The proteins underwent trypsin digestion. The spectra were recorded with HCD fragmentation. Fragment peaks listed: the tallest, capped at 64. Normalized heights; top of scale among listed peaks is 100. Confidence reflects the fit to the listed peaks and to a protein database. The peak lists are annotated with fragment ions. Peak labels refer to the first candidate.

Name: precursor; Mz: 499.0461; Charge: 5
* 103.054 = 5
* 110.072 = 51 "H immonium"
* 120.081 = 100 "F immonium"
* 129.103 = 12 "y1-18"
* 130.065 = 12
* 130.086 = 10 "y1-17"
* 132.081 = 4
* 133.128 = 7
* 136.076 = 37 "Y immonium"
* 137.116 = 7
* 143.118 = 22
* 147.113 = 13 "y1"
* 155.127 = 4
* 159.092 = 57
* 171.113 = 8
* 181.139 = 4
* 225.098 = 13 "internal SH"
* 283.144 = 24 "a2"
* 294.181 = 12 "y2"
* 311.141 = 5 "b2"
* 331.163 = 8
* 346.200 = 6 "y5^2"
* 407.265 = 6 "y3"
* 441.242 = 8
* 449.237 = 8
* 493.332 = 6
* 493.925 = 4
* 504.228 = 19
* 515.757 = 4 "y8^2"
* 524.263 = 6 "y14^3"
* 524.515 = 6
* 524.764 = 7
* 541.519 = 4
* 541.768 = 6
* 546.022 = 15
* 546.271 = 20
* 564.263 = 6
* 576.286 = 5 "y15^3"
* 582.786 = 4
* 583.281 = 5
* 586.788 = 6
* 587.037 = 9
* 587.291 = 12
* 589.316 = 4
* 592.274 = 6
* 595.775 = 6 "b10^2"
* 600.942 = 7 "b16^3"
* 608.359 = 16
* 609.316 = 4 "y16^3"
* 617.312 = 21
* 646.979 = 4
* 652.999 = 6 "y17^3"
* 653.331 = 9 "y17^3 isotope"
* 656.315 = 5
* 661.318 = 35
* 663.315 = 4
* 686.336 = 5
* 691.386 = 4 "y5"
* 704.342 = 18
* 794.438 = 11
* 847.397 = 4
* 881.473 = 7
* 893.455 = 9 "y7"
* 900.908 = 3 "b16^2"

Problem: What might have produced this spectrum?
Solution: FYSHMVRPGDLTGHSDFHLFK
Certainty: firm, 99%

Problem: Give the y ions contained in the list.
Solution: y1, y2, y3, y5, y7, y8, y14, y15, y16 and y17.

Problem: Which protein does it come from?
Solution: Eukaryotic translation initiation factor 4E type 2 (EIF4E2, O60573), residues 97 to 117.

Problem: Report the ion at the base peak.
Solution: The peak at m/z 120.081 is assigned to F immonium, which represents the immonium ion of phenylalanine.

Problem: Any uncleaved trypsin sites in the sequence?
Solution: No, none.